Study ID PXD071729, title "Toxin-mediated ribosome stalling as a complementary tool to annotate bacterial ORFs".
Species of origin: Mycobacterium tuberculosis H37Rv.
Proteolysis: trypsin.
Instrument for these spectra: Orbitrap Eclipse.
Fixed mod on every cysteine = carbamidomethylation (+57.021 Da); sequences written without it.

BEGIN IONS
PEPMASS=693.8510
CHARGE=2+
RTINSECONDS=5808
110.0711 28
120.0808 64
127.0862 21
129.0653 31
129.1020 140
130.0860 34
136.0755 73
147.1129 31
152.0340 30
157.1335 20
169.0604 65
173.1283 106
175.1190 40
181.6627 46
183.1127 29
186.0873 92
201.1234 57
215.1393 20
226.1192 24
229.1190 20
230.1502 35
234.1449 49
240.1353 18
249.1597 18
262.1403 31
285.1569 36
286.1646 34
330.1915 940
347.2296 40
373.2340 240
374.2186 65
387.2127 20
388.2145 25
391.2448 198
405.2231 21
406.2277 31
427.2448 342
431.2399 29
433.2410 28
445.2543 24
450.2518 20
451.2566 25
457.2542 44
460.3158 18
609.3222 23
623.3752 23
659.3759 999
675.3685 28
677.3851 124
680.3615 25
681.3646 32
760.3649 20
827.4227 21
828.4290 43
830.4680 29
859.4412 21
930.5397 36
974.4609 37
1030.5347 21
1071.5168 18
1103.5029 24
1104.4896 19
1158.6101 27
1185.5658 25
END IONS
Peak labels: y(1) (147.1129); y(3) (431.2399); y(6) (760.3649); y(7) (859.4412); y(8) (974.4609); y(9) (1103.5029); y(1)-H2O (129.1020); y(1)-NH3 (130.0860); b(6)-H2O (609.3222); Imm-H (110.0711); Imm-F (120.0808)
Proposed peptide: IGLEDVEEAFHK
Estimated confidence: 90%
Mods: none
Formula: C62H95N15O21
Calculated monoisotopic mass: 1385.6827 Da
Precursor error: +3.4 ppm
Intensity explained: 9%
Protein: S-nitrosomycothiol reductase MscR (mscR, O53533)
Position in protein: 337-348
Organism: Mycobacterium tuberculosis
Neutral mass: 1385.687 Da
Order not fixed by the main ion series: I1-L3, E7-A9, F10-H11